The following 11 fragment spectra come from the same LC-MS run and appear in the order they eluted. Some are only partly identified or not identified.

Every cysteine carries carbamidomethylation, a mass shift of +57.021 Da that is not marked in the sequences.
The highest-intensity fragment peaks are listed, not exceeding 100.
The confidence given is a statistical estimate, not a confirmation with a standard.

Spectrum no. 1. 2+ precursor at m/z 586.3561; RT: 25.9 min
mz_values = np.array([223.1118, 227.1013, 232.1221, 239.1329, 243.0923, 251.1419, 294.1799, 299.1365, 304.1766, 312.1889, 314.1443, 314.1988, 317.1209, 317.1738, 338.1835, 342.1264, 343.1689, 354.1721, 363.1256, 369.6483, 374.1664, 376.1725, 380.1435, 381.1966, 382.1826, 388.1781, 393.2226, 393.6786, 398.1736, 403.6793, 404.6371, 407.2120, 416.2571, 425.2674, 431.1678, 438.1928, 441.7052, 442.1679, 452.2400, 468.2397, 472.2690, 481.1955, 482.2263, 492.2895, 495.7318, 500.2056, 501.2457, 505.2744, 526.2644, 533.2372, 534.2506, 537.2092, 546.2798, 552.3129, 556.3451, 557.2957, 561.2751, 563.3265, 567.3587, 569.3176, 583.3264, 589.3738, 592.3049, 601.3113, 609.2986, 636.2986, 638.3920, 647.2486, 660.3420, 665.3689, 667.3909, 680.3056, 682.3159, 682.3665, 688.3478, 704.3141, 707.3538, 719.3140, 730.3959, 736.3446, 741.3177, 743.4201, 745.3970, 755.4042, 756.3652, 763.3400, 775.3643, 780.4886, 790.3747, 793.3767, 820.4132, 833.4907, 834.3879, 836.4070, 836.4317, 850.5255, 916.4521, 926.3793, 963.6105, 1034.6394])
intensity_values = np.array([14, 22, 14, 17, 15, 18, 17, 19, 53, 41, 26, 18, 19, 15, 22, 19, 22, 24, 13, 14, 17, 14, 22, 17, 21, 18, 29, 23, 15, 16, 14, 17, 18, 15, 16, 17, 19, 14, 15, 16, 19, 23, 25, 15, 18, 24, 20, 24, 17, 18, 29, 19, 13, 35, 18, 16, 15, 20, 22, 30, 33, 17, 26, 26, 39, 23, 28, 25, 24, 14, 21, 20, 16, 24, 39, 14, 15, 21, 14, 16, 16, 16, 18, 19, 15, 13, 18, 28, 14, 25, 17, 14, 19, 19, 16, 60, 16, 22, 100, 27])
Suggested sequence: HALALLHQIR
Chance of being right: 65%
Labelled peaks: 416.2571 y3 | 850.5255 y7 | 963.6105 y8 | 1034.6394 y9 | 393.2226 b4 | 833.4907 y7-NH3 | 304.1766 b3-H2O

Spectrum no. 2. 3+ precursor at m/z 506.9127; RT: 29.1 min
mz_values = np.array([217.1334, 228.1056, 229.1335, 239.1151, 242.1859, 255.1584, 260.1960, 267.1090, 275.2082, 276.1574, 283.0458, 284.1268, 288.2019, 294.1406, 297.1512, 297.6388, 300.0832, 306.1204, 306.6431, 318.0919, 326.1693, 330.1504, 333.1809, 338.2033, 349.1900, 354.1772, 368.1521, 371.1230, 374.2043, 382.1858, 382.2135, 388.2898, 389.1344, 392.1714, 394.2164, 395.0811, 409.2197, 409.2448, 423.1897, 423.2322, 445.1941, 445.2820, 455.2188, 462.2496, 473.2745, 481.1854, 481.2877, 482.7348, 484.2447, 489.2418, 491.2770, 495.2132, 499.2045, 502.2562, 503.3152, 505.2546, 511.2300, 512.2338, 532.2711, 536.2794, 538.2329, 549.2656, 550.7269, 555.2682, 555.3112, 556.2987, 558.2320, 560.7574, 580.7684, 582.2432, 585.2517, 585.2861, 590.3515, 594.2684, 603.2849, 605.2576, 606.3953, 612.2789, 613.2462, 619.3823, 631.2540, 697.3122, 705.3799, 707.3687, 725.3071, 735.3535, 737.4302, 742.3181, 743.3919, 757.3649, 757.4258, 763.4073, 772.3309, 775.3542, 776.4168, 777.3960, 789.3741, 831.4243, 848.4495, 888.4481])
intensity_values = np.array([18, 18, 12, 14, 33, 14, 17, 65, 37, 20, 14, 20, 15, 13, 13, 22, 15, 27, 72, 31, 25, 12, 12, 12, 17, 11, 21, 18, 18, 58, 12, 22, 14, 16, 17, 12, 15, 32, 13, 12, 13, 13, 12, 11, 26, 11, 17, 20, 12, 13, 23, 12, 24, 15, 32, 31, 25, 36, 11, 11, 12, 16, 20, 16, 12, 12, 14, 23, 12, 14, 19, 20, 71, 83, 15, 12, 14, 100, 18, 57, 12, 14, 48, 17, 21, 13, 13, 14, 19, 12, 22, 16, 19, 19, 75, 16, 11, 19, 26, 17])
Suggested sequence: [Delta:H(2)C(2)]-AFHETMADSDLKK
Chance of being right: 90%
Mods: an acetaldehyde adduct on the N-terminus
Source protein: 26S proteasome non-ATPase regulatory subunit 2 homolog A (RPN1A, Q9SIV2)
Labelled peaks: 275.2082 y2 | 388.2898 y3 | 503.3152 y4 | 590.3515 y5 | 705.3799 y6 | 776.4168 y7 | 382.1858 b3 | 511.2300 b4 | 612.2789 b5 | 306.6431 b5 2+ | 594.2684 b5-H2O | 297.6388 b5-H2O 2+ | 725.3071 b6-H2O | 217.1334 a2 | 300.0832 internal DSD-H2O | 318.0919 internal DSD

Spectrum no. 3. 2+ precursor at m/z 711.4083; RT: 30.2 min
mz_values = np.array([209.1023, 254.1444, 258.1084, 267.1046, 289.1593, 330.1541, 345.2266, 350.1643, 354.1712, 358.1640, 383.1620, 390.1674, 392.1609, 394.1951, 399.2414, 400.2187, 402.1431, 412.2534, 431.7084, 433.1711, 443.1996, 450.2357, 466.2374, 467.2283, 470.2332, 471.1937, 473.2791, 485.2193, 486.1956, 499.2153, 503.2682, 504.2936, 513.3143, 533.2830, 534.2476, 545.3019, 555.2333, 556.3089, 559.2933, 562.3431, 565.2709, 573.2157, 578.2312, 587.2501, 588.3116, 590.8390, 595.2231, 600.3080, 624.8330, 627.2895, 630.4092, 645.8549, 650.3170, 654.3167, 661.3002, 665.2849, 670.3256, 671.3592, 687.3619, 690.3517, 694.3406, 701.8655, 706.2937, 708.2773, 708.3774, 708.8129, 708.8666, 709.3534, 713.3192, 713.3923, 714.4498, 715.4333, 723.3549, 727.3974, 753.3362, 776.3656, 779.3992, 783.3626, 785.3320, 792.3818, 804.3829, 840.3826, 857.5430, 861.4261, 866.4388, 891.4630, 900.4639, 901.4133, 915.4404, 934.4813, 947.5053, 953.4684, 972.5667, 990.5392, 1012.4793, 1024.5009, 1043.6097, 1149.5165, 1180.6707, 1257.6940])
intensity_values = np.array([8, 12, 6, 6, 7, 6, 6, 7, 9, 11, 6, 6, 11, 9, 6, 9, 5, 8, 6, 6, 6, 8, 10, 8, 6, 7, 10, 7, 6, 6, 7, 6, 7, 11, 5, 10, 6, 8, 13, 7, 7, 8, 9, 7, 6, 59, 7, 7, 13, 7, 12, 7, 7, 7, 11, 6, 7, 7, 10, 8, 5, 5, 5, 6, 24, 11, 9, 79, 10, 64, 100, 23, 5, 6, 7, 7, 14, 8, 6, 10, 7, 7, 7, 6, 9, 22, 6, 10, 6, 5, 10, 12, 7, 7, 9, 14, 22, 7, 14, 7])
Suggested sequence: LQHAN[Deamidated]GAVVLATVK
Chance of being right: 85%
Mods: deamidation on N5
Labelled peaks: 630.4092 y6 | 857.5430 y9 | 972.5667 y10 | 1043.6097 y11 | 1180.6707 y12 | 590.8390 y12 2+ | 565.2709 b5 | 891.4630 b9 | 645.8549 y13-H2O 2+ | 1257.6940 b13-H2O

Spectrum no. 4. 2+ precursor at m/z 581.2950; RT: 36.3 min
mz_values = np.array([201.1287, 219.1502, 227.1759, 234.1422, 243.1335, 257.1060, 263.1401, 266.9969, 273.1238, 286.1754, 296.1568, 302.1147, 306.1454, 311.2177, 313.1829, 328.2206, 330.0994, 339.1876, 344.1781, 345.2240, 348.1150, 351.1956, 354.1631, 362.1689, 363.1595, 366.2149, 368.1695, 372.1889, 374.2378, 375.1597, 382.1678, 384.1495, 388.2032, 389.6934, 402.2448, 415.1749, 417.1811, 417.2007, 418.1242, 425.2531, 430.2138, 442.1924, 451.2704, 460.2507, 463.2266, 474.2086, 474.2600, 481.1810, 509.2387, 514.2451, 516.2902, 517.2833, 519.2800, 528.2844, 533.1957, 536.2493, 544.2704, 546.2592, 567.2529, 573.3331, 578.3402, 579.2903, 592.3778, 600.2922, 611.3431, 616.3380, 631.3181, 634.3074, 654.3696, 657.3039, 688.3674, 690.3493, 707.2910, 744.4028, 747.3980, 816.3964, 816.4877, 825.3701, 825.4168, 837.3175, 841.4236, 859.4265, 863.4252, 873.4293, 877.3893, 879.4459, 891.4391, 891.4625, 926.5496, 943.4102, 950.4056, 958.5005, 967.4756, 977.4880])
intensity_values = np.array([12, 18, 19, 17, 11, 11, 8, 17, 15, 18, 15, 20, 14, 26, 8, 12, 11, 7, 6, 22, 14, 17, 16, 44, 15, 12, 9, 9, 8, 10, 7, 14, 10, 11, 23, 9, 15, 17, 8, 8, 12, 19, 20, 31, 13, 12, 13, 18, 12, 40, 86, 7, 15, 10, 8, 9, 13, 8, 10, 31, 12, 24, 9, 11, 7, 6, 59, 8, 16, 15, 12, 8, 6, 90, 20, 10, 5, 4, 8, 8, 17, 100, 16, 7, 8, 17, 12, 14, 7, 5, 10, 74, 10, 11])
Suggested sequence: AMVDLDNAGVR isolated at M+1
Chance of being right: 90%
Mods: none
Labelled peaks: 402.2448 y4 | 516.2902 y5 | 631.3181 y6 | 744.4028 y7 | 859.4265 y8 | 430.2138 y8 2+ | 958.5005 y9 | 417.1811 b4 | 841.4236 y8-H2O

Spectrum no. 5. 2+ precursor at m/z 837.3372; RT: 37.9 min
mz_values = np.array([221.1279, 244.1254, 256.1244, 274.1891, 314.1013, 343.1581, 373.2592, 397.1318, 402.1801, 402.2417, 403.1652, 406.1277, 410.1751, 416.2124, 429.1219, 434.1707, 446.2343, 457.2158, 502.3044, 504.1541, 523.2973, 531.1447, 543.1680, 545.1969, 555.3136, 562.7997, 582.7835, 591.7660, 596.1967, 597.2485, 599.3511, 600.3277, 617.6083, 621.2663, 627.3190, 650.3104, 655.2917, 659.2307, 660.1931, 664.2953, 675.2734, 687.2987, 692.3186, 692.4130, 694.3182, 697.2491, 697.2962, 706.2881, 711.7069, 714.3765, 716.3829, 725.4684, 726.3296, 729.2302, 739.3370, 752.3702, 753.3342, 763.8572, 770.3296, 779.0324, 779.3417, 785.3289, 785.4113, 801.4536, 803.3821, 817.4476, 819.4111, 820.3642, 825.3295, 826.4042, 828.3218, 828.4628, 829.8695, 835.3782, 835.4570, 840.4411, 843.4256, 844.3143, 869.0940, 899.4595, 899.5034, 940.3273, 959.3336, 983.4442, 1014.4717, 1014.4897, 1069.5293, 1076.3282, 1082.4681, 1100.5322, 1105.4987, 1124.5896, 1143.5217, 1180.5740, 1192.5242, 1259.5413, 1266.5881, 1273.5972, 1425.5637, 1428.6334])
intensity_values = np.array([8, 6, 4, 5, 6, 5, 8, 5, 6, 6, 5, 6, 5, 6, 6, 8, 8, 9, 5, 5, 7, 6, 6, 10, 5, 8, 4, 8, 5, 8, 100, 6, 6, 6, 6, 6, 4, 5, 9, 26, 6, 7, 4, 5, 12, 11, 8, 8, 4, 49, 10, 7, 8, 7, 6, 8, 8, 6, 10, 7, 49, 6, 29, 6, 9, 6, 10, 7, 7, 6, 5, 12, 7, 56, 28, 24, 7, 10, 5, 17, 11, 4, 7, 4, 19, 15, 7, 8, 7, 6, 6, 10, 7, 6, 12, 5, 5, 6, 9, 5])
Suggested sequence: FTS[Phospho]DEDNADPEVVR
Chance of being right: 95%
Mods: phosphorylation on S3
Labelled peaks: 274.1891 y2 | 373.2592 y3 | 502.3044 y4 | 599.3511 y5 | 714.3765 y6 | 785.4113 y7 | 899.4595 y8 | 1014.4897 y9 | 1143.5217 y10 | 1425.5637 y12 | 531.1447 b4 | 660.1931 b5 | 621.2663 y11-NH3 2+ | 664.2953 y12-H3PO4 2+ | 1428.6334 y13-H3PO4 | 221.1279 a2 | 828.3218 precursor-H2O 2+

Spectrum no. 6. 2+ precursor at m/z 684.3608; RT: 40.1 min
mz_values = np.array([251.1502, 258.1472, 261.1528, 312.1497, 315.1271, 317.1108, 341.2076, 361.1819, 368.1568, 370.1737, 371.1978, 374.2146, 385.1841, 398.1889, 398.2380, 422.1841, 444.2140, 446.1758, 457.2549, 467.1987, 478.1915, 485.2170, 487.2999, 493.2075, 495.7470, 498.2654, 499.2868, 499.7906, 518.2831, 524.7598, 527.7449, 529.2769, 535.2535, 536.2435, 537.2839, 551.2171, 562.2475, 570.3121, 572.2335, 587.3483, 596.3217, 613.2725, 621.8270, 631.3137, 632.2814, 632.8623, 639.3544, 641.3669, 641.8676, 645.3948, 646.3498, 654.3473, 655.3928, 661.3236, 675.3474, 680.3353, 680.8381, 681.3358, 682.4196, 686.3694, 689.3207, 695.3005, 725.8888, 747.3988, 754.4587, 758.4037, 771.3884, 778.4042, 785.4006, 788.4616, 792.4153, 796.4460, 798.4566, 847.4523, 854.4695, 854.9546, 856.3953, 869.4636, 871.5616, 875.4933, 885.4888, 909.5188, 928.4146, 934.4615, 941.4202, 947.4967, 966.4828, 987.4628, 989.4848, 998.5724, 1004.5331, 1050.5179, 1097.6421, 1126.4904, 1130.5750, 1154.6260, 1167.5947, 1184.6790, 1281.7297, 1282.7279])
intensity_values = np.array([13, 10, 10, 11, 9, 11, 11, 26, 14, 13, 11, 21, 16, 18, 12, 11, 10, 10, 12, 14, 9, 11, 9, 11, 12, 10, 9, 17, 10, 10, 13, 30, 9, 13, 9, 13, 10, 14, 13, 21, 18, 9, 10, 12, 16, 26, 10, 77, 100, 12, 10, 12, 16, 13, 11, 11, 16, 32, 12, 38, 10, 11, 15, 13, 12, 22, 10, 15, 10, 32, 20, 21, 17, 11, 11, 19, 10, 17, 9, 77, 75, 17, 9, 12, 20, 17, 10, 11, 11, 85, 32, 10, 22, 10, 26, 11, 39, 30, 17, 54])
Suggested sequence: SLYESSTLLAQR
Chance of being right: 90%
Mods: none
Labelled peaks: 374.2146 y3 | 487.2999 y4 | 788.4616 y7 | 875.4933 y8 | 1004.5331 y9 | 1167.5947 y10 | 562.2475 b5-H2O | 675.3474 precursor-H2O 2+

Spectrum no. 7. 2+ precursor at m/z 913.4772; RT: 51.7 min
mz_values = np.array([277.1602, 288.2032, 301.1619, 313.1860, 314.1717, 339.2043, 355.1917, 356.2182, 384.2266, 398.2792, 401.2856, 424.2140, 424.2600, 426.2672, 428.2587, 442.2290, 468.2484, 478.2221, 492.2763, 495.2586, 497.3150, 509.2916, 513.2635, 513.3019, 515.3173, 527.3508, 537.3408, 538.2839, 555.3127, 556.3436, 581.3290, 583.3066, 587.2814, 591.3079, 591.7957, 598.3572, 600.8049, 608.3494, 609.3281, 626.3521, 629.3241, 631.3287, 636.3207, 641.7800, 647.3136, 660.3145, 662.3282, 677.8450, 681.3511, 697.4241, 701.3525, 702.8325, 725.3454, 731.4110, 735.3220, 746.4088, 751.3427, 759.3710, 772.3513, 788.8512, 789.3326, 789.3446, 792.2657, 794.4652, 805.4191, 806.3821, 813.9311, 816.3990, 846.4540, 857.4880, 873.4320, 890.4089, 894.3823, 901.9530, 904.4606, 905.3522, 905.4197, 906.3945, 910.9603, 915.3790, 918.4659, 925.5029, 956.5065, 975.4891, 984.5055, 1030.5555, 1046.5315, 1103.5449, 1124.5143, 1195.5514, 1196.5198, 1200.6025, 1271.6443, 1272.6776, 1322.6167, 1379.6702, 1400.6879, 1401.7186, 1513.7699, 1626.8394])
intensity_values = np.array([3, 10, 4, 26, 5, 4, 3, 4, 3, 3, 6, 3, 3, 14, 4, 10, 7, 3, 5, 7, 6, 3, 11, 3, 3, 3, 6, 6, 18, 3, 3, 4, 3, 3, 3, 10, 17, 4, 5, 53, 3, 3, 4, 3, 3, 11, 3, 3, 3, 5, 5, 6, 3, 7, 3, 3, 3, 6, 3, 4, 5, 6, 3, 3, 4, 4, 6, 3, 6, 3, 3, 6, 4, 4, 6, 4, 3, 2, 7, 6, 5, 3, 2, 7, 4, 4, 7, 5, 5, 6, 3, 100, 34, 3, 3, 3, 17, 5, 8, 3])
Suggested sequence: AQLLEAPQEDAQMIIR
Chance of being right: 99%
Mods: none
Labelled peaks: 288.2032 y2 | 401.2856 y3 | 731.4110 y6 | 846.4540 y7 | 975.4891 y8 | 1103.5449 y9 | 1200.6025 y10 | 600.8049 y10 2+ | 1271.6443 y11 | 636.3207 y11 2+ | 1400.6879 y12 | 1513.7699 y13 | 1626.8394 y14 | 813.9311 y14 2+ | 313.1860 b3 | 426.2672 b4 | 555.3127 b5 | 626.3521 b6 | 591.7957 y10-H2O 2+ | 805.4191 y14-NH3 2+ | 538.2839 b5-NH3 | 608.3494 b6-H2O | 609.3281 b6-NH3 | 598.3572 a6 | 904.4606 precursor-H2O 2+ | 314.1717 internal LEA | 356.2182 internal LLE

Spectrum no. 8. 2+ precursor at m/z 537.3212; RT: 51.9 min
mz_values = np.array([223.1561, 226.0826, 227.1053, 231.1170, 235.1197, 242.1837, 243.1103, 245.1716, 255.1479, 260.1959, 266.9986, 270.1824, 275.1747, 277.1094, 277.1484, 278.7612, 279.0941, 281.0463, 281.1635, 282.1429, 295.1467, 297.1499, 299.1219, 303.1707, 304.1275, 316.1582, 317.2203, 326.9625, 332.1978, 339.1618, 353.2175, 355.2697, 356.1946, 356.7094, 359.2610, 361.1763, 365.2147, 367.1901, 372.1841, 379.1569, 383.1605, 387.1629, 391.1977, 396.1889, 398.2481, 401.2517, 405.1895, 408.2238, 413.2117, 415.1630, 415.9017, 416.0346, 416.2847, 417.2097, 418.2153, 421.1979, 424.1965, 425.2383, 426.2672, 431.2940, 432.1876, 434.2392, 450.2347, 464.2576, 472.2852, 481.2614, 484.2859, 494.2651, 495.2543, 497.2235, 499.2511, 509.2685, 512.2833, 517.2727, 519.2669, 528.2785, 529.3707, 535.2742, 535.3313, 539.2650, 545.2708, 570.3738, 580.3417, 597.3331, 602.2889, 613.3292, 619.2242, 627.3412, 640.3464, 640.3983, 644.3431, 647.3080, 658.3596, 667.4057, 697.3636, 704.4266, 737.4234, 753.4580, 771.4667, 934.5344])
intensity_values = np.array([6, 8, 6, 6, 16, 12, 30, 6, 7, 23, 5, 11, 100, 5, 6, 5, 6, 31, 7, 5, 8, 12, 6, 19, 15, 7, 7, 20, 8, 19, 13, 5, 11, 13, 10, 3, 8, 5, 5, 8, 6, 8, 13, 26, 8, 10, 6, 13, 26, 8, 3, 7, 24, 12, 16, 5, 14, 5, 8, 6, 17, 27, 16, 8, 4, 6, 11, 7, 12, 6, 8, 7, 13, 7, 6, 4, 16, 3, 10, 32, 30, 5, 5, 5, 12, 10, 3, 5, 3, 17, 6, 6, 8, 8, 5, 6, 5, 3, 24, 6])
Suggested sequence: [Delta:H(2)C(2)]-IYNQLGVIK
Chance of being right: 90%
Mods: an acetaldehyde adduct on the N-terminus
Labelled peaks: 260.1959 y2 | 359.2610 y3 | 416.2847 y4 | 529.3707 y5 | 771.4667 y7 | 934.5344 y8 | 303.1707 b2 | 417.2097 b3 | 545.2708 b4 | 658.3596 b5 | 242.1837 y2-H2O | 640.3983 y6-NH3 | 640.3464 b5-H2O | 697.3636 b6-H2O | 275.1747 a2 | 517.2727 a4 | 270.1824 internal LGV | 356.1946 internal NQL | 413.2117 internal NQLG

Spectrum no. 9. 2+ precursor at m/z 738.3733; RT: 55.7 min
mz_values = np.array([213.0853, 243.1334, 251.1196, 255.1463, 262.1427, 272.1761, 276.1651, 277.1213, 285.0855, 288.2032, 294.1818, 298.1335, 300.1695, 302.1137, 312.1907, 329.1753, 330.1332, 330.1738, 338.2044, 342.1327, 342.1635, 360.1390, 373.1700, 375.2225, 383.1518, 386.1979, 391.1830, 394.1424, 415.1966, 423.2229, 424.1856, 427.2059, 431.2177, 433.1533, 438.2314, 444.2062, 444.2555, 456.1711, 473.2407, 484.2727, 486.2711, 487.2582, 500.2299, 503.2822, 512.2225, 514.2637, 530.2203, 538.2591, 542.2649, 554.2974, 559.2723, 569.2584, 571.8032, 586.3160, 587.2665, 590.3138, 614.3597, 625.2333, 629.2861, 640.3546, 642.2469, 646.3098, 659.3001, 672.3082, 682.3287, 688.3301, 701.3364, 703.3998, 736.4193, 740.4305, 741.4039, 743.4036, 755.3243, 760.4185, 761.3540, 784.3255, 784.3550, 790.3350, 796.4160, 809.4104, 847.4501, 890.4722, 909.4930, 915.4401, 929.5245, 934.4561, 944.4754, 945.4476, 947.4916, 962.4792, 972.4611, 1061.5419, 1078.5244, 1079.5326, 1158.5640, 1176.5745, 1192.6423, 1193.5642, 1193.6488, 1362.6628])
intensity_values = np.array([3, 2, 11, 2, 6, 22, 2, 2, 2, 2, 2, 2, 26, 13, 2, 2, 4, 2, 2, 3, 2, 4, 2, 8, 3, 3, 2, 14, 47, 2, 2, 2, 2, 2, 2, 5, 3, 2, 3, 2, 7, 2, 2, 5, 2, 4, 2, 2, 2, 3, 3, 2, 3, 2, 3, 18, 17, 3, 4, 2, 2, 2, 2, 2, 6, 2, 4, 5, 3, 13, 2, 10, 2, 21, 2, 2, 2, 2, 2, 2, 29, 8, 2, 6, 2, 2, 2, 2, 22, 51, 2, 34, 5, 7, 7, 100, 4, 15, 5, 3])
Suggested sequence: LWDVDSGLSQLDK
Chance of being right: 99%
Mods: none
Source protein: 26S proteasome non-ATPase regulatory subunit 2 homolog A (RPN1A, Q9SIV2)
Labelled peaks: 262.1427 y2 | 375.2225 y3 | 503.2822 y4 | 590.3138 y5 | 703.3998 y6 | 760.4185 y7 | 847.4501 y8 | 962.4792 y9 | 1061.5419 y10 | 1176.5745 y11 | 1362.6628 y12 | 300.1695 b2 | 415.1966 b3 | 514.2637 b4 | 629.2861 b5 | 944.4754 y9-H2O | 945.4476 y9-NH3 | 1158.5640 y11-H2O | 755.3243 b7-H2O | 272.1761 a2 | 486.2711 a4 | 302.1137 internal WD | 373.1700 internal DSGL | 444.2062 internal SQLD

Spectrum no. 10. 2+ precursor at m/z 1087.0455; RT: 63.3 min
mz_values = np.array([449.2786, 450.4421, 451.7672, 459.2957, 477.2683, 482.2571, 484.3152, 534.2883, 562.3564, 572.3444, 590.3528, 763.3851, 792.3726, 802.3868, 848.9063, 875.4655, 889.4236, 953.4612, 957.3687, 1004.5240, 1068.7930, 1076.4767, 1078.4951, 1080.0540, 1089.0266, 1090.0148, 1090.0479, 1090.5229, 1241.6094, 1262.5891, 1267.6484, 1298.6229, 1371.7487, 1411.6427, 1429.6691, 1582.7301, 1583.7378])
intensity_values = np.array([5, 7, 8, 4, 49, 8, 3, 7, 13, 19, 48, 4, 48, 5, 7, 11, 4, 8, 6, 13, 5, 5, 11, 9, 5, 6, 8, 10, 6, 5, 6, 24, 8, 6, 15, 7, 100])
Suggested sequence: SILYIPGMGPLNN[Deamidated]EDVTNPK
Chance of being right: 60%
Not ruled out: SILYIPGMGPLN[Deamidated]NEDVTNPK [25%]
The peaks do not settle the modification site.
Labelled peaks, assuming the first: 802.3868 y7 | 1241.6094 y11 | 1298.6229 y12 | 1429.6691 y13 | 1583.7378 y15 | 792.3726 y15 2+ | 848.9063 y16 2+ | 477.2683 b4 | 590.3528 b5 | 875.4655 b8 | 1411.6427 y13-H2O | 572.3444 b5-H2O | 449.2786 a4 | 562.3564 a5

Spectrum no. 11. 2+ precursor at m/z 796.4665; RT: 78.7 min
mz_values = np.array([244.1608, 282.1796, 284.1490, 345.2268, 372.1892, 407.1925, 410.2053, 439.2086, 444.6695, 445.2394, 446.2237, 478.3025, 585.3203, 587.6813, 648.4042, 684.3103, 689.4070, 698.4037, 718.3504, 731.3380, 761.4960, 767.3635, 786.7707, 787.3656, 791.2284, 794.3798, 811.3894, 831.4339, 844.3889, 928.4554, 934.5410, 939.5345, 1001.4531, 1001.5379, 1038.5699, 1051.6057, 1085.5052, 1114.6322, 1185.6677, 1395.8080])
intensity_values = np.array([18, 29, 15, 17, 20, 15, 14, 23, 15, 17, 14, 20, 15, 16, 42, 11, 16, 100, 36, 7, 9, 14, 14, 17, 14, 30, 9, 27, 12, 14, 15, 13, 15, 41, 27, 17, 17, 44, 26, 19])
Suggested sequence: [Delta:H(2)C(2)]-AVPLALGLLCISNPK
Chance of being right: 90%
Mods: an acetaldehyde adduct on the N-terminus
Labelled peaks: 244.1608 y2 | 445.2394 y4 | 718.3504 y6 | 831.4339 y7 | 1001.5379 y9 | 1114.6322 y10 | 1185.6677 y11 | 1395.8080 y13 | 698.4037 y13 2+ | 478.3025 b5 | 648.4042 b7 | 761.4960 b8 | 689.4070 y13-H2O 2+ | 282.1796 internal PLA

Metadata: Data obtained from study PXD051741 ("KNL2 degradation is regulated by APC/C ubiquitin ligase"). The sample was prepared from Arabidopsis thaliana. Sample details: extract: IgG bead affinity purification, in-gel tryptic digest. The peptides come from proteins digested with trypsin. Analysis was carried out on maXis.